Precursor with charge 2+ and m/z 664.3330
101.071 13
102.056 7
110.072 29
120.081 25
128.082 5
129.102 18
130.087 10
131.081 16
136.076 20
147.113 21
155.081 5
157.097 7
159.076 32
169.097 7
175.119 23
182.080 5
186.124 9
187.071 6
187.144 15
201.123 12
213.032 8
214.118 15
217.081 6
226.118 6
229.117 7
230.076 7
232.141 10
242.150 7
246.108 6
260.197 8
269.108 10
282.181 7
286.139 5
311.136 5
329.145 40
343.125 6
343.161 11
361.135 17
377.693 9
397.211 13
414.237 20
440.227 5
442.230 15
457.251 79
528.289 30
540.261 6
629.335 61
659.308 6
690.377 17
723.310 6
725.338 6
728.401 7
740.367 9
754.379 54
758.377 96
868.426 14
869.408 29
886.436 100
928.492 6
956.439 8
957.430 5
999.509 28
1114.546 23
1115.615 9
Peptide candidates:
1. GGVDLQETAPQGR [very strong, 99%]
PTMs: none; Theoretical neutral mass: 1326.6528 Da; Precursor error: -1.0 ppm; Matched intensity: 59%; Backbone bonds with an ion: 9 of 12; Source protein: small monomeric GTPase (rab5c, Q7ZVP2)
Fragment assignments:
101.071	imm Q
102.056	imm E
129.102	GV-CO internal
157.097	GV internal
169.097	AP internal
175.119	y1
186.124	a3
201.123	DL-CO internal
214.118	b3
226.118	PQ internal
229.117	DL internal
232.141	y2
242.150	LQ internal
311.136	b4-H2O
329.145	b4
414.237	a5
440.227	y4-NH3
442.230	b5
457.251	y4
528.289	y5
629.335	y6
740.367	y7-H2O
758.377	y7
868.426	y8-H2O
869.408	y8-NH3
886.436	y8
1114.546	y10

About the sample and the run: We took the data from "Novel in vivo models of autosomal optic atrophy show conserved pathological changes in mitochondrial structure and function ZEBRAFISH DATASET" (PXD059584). Sampled organism(s): Danio rerio. The sample: material: larval heads. Proteolysis was carried out with trypsin. Mass spectrometer used: Q Exactive. Note that fragments of known charge are reported as if singly charged.